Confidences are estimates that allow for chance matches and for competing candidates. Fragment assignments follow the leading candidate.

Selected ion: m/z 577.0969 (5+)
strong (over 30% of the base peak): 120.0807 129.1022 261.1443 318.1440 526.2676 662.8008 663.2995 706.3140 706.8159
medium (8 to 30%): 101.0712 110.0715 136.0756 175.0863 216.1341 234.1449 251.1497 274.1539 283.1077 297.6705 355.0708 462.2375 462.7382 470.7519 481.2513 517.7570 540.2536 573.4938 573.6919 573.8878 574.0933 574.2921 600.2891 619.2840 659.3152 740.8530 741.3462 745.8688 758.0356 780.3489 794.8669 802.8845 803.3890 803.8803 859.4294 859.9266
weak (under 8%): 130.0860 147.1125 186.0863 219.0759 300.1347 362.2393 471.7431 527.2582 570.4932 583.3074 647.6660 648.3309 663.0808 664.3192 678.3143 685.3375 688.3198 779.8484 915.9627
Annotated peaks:
y1-H2O: 129.10
b10++: 526.27
y13++ isotope: 803.39
b4: 481.25
immonium Q: 101.07
prec-NH3^5 isotope: 573.89
prec-NH3^5 2nd isotope: 574.09
immonium Y: 136.08
y14++ isotope: 859.93
b11-NH3++: 574.29
y2: 234.14
y12++: 745.87
y10++: 600.29
b2: 216.13
y8-H2O++: 462.74
b9++: 462.24
y14++: 859.43
immonium H: 110.07
y13++: 802.88
prec-NH3^5: 573.69
b10-NH3++: 517.76
b5++: 297.67
prec-H2O^5: 573.49
y8++: 471.74
y3: 362.24
y1-NH3: 130.09
y9-H2O++: 527.26
y1: 147.11
Top hit: SKQHLGGSQQLLNYKQEGRDHDKSK
Chance of being right: 0.99
Modifications: none
Monoisotopic mass: 2880.4591 Da
Explained intensity: 44%
Backbone bonds with an ion: 13 of 24
Protein match: Semenogelin-2 (SEMG2, Q02383)
Position in protein: 96-120

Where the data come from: Material from Homo sapiens was analysed. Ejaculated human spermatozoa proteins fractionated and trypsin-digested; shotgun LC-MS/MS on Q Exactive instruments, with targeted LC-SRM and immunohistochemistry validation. Enzyme used for proteolysis: trypsin. Ion dissociation was performed by HCD.